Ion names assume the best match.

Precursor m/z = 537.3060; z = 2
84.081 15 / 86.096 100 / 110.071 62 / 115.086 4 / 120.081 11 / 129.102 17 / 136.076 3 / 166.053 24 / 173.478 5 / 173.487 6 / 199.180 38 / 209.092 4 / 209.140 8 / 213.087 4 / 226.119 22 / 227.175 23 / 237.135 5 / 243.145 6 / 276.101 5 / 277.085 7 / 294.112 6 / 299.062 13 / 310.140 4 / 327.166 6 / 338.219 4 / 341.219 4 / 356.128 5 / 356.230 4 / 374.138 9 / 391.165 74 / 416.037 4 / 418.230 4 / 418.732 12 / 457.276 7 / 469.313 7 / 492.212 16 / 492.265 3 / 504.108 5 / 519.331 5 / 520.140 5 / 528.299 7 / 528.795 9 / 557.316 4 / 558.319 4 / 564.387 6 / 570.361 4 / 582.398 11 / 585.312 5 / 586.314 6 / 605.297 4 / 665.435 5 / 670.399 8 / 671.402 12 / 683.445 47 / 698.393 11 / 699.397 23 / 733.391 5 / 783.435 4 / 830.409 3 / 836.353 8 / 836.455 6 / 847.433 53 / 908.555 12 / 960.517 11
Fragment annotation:
mz,ion
166.053,y1 +M[+15.9949]
294.112,y2 +Q
391.165,y3 +P
492.212,y4 +T
605.297,y5 +L
733.391,y6 +K
847.433,y7 +N
960.517,y8 +L
227.175,b2 +IL
341.219,b3 +N
469.313,b4 +K
582.398,b5 +L
683.445,b6 +T
908.555,b8 +PQ
276.101,y2-H2O
277.085,y2-NH3
327.166,y3-CH4SO
374.138,y3-NH3
783.435,y7-CH4SO
830.409,y7-NH3
564.387,b5-H2O
665.435,b6-H2O
199.180,a2
528.299,p-H2O++
528.795,p-NH3++
226.119,PQ internal
243.145,NK internal
356.230,LNK internal
457.276,NKLT internal
84.081,immonium K-NH3
86.096,immonium L/I
Plausible peptides:
#1 ILNKLTPQM[+15.9949], 0.99
Formula: C47H84N12O14S
Theoretical neutral mass: 1072.5951 Da
Order taken from the database: none

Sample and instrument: The sample comes from Homo sapiens. The sample: run type: fraction series; strain: SK-N-MC expressing HLA-A*02:01; material: cells; health: Ewing sarcoma; treatment: interferon gamma; dose: 100 IU/mL; time: 24 h; extract: HLA class I peptides (bb7.2 immunoprecipitation); fraction: 8. Sample preparation did not include digestion with a protease. The instrument was Orbitrap Fusion, and the fragmentation method was HCD.